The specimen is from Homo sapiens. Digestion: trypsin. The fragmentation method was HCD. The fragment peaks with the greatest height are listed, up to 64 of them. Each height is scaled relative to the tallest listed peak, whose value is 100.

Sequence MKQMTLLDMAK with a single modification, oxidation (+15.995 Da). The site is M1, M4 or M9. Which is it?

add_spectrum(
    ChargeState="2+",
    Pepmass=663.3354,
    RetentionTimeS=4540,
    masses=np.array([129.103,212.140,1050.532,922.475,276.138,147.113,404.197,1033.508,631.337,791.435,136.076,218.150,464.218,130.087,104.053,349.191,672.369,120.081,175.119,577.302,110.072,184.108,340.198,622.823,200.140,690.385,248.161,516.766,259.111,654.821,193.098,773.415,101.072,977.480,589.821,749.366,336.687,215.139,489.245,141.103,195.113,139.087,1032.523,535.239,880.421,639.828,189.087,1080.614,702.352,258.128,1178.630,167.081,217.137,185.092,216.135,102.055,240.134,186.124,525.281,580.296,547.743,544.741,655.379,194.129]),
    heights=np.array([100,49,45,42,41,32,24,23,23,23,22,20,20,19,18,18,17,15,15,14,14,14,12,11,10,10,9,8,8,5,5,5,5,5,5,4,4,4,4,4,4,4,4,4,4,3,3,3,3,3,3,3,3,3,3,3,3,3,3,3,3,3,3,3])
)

The site is M1, and the peptide is written M[Oxidation]KQMTLLDMAK. The fragment evidence, b2 at 276.138, y8 at 922.475 and y9 at 1050.532, agrees with M1 but not with M4. Agreement with b2 at 276.138, y8 at 922.475 and y9 at 1050.532 is found for M1 but not for M9.

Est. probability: 99%
Ion assignments:
- 101.072: imm. Q
- 104.053: imm. M
- 129.103: y1-H2O
- 130.087: y1-NH3
- 147.113: y1
- 200.140: y2-H2O
- 212.140: b2-CH4SO
- 215.139: int(TL)
- 218.150: y2
- 258.128: b2-H2O
- 259.111: b2-NH3
- 276.138: b2
- 340.198: b3-CH4SO
- 349.191: y3
- 404.197: b3
- 464.218: y4
- 489.245: b8++
- 516.766: y9-H2O++
- 535.239: b4
- 577.302: y5
- 589.821: y10++
- 631.337: prec-CH4SO++
- 654.821: prec-NH3++
- 690.385: y6
- 749.366: b6
- 791.435: y7
- 922.475: y8
- 977.480: b8
- 1032.523: y9-H2O
- 1033.508: y9-NH3
- 1050.532: y9
- 1178.630: y10